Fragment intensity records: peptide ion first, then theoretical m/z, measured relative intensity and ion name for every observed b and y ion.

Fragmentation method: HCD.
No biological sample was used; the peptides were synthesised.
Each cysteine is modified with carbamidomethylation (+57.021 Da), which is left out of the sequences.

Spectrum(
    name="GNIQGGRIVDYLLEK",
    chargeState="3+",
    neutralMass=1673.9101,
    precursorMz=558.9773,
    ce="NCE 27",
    m_z=np.array([147.113,172.072,276.155,285.156,389.239,413.214,603.348,631.859,665.387,695.888,752.430,780.414,796.442,879.482]),
    RelativeIntensity=np.array([3,24,3,13,3,1,6,100,8,86,33,8,2,2]),
    label=["y1+","b2+","y2+","b3+","y3+","b4+","y10++","y11++","y5+","y12++","y13++","y6+","b8+","y7+"]
)

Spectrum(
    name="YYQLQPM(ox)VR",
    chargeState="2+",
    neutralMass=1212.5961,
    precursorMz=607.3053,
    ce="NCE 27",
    m_z=np.array([175.119,259.641,274.187,327.134,444.242,455.193,518.276,525.774,568.277,646.334,696.335,759.418,887.477,1050.540]),
    RelativeIntensity=np.array([6,4,2,23,7,38,100,9,11,42,5,56,42,3]),
    label=["y1+","y4++","y2+","b2+","y7++","b3+","y4+","y8++","b4+","y5+","b5+","y6+","y7+","y8+"]
)

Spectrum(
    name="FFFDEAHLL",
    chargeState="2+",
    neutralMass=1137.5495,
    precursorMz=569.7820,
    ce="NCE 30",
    m_z=np.array([132.102,245.186,295.144,382.245,422.714,442.213,447.693,453.282,496.248,557.239,582.325,697.352,844.420,894.378,991.488]),
    RelativeIntensity=np.array([3,6,59,32,5,2,4,12,3,1,15,34,100,2,19]),
    label=["y1+","y2+","b2+","y3+","y7++","b3+","b7++","y4+","y8++","b4+","y5+","y6+","y7+","b7+","y8+"]
)

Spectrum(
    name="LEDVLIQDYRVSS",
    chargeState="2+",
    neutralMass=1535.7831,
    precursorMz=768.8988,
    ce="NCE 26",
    m_z=np.array([193.082,243.134,292.150,358.161,448.251,457.229,484.246,540.788,570.313,611.315,623.327,672.862,683.397,716.378,726.342,811.456,854.400,926.483,967.484,1080.568,1089.546,1179.637,1245.647,1294.664,1344.716,1423.706]),
    RelativeIntensity=np.array([8,37,3,82,17,66,2,2,57,36,13,6,20,4,36,4,100,2,99,72,1,11,6,25,3,3]),
    label=["y2+","b2+","y3+","b3+","y4+","b4+","y8++","y9++","b5+","y5+","b10++","b11++","b6+","b12++","y6+","b7+","y7+","b8+","y8+","y9+","b9+","y10+","b10+","y11+","b11+","y12+"]
)

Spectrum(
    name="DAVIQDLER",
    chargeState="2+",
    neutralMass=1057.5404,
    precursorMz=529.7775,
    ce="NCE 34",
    m_z=np.array([175.119,187.071,286.140,304.162,330.669,387.211,399.224,417.246,532.273,642.309,660.331,773.415,872.484]),
    RelativeIntensity=np.array([15,54,33,4,2,3,2,24,26,9,78,100,20]),
    label=["y1+","b2+","b3+","y2+","y5++","y6++","b4+","y3+","y4+","b6+","y5+","y6+","y7+"]
)

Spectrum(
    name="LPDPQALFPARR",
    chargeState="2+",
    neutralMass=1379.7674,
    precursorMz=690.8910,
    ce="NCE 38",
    m_z=np.array([175.119,211.144,326.171,415.753,479.783,499.310,528.309,585.823,622.320,634.349,646.378,759.462,830.500,958.558,1055.611]),
    RelativeIntensity=np.array([16,2,4,2,3,7,100,2,2,4,4,3,5,1,4]),
    label=["y1+","b2+","b3+","y7++","y8++","y4+","y9++","y10++","b6+","y11++","y5+","y6+","y7+","y8+","y9+"]
)

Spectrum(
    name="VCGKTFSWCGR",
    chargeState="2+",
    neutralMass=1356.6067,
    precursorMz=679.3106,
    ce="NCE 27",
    m_z=np.array([175.119,232.140,260.106,317.128,392.171,445.223,521.250,546.270,549.761,578.250,629.776,665.282,693.339,780.371,812.351,913.398,966.450,1041.493,1098.515,1126.481,1258.546]),
    RelativeIntensity=np.array([4,6,42,12,9,12,7,13,33,11,100,30,7,2,36,80,3,8,58,2,2]),
    label=["y1+","y2+","b2+","b3+","y3+","b4+","y8++","b5+","y9++","y4+","y10++","y5+","b6+","b7+","y6+","y7+","b8+","y8+","y9+","b9+","y10+"]
)

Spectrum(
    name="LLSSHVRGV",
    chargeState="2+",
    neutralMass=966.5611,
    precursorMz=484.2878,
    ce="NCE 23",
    m_z=np.array([227.175,284.172,314.207,327.688,331.209,371.204,397.238,425.748,427.746,430.277,538.298,567.336,637.367,654.368,741.400,854.484]),
    RelativeIntensity=np.array([34,3,7,6,8,72,9,2,31,11,4,12,5,16,100,5]),
    label=["b2+","y5++","b3+","y6++","y3+","y7++","b7++","b8++","y8++","y4+","b5+","y5+","b6+","y6+","y7+","y8+"]
)

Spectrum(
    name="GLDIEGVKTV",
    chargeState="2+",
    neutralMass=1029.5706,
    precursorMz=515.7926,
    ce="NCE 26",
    m_z=np.array([118.086,171.113,219.134,286.140,347.229,373.226,399.224,430.740,446.297,457.253,487.282,503.319,528.266,585.288,632.361,684.356,745.445,812.451,860.472,913.499]),
    RelativeIntensity=np.array([10,43,29,99,45,5,19,3,7,2,2,65,13,3,100,17,36,3,79,16]),
    label=["y1+","b2+","y2+","b3+","y3+","y7++","b4+","y8++","y4+","b9++","y9++","y5+","b5+","b6+","y6+","b7+","y7+","b8+","y8+","b9+"]
)

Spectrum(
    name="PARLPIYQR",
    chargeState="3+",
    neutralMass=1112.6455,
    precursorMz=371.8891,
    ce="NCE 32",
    m_z=np.array([163.103,169.097,175.119,219.645,233.624,268.171,303.178,325.198,338.692,395.235,438.282,466.241,473.285,508.804,535.335,579.325,648.419,676.378,789.462]),
    RelativeIntensity=np.array([8,3,31,27,2,29,22,33,5,3,66,100,9,89,2,18,8,18,6]),
    label=["b3++","b2+","y1+","b4++","y3++","b5++","y2+","b3+","y5++","y6++","b4+","y3+","y7++","y8++","b5+","y4+","b6+","y5+","y6+"]
)

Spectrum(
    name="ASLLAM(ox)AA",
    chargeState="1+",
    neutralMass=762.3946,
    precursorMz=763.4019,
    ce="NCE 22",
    m_z=np.array([308.127,379.165,385.245,456.282,492.249,603.317,605.333,674.354]),
    RelativeIntensity=np.array([29,30,7,24,16,60,9,100]),
    label=["y3+","y4+","b4+","b5+","y5+","b6+","y6+","b7+"]
)

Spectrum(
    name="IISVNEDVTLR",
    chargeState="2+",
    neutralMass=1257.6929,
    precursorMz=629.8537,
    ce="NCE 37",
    m_z=np.array([175.119,227.175,288.203,314.207,389.251,488.319,603.346,732.389,846.432,945.500,1032.532,1145.616]),
    RelativeIntensity=np.array([22,31,5,11,11,44,20,12,42,15,100,7]),
    label=["y1+","b2+","y2+","b3+","y3+","y4+","y5+","y6+","y7+","y8+","y9+","y10+"]
)

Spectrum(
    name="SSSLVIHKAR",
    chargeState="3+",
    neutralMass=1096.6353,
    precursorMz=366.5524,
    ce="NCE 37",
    m_z=np.array([175.071,175.119,246.156,256.159,312.701,362.235,374.251,418.777,462.293,511.310,624.394,723.462,836.547]),
    RelativeIntensity=np.array([19,62,26,74,16,11,55,2,2,100,81,40,4]),
    label=["b2+","y1+","y2+","y4++","y5++","y6++","y3+","y7++","y8++","y4+","y5+","y6+","y7+"]
)

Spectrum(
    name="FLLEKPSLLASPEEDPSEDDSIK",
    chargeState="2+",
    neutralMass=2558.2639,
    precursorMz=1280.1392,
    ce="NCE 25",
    m_z=np.array([347.229,374.244,462.256,503.286,631.381,815.466,890.410,928.550,1029.000,1041.634,1093.521,1112.671,1150.063,1150.544,1199.703,1207.086,1360.575,1447.607,1518.644,1554.841,1631.728,1669.868,1928.897]),
    RelativeIntensity=np.array([18,12,14,17,14,7,100,10,26,15,10,17,8,9,30,9,23,24,16,8,10,61,39]),
    label=["y3+","b3+","y4+","b4+","b5+","b7+","y8+","b8+","y19++","b9+","y20++","b10+","y21++","b21++","b11+","b22++","y12+","y13+","y14+","b14+","y15+","b15+","y18+"]
)